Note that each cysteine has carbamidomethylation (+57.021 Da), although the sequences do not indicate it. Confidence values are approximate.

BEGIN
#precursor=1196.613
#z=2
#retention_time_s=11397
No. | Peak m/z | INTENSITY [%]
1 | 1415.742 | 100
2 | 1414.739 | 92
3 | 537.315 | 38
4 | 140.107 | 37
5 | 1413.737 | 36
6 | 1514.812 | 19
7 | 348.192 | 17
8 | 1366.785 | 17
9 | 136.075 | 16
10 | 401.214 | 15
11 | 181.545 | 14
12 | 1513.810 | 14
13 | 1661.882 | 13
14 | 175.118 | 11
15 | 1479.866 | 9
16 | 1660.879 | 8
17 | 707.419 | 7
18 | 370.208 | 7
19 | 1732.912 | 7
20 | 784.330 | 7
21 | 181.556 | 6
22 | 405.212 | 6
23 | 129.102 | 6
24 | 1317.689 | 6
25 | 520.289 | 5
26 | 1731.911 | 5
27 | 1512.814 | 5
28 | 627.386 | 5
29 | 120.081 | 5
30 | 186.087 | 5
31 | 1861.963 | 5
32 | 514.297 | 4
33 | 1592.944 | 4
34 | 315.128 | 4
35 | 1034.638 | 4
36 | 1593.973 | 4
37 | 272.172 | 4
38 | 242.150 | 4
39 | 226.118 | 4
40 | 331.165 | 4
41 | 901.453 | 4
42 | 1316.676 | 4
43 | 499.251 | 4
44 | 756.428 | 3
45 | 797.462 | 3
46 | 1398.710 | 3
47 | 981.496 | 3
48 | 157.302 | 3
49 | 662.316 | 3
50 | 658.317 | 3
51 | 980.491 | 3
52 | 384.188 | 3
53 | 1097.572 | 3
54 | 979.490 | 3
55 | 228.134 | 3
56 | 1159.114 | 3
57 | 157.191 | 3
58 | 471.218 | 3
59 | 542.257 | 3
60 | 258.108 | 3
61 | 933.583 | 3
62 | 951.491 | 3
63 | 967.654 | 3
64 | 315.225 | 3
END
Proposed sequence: YK[Propionyl]GQEAFVPGFNIEELLPER
How sure: 0.80
Observed mass: 2391.211 Da
Fragment annotation: 175.118: y1+, 401.214: y3+, 514.297: y4+, 627.386: y5+, 756.428: y6+, 1316.676: y11+, 1413.737: y12+, 1512.814: y13+, 348.192: b2+, 405.212: b3+, 662.316: b5+, 979.490: b8+, 384.188: y3-NH3+, 331.165: b2-NH3+, 951.491: a8+, 315.128: int. GQE, 370.208: int. K[Propionyl]GQ, 499.251: int. K[Propionyl]GQE, 658.317: int. PGFNIE, 120.081: imm(F), 136.075: imm(Y), 980.491: b8+ isotope, 981.496: b8+ 2nd isotope, 1317.689: y11+ isotope

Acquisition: Species in the dataset: Escherichia coli and Homo sapiens. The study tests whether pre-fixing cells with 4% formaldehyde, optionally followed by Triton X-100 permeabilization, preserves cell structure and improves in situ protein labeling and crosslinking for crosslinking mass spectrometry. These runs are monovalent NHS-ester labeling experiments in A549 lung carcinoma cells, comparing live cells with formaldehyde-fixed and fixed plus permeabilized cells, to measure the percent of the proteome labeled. Conditions of this sample: strain: A549; material: cells; treatment: 4% formaldehyde fixation; dose: 1 mM labeling reagent; time: 30 min labeling; medium: Ham's F-12K with 10% FBS. Enzyme: trypsin. Mass spectrometer Orbitrap Eclipse, fragmentation HCD.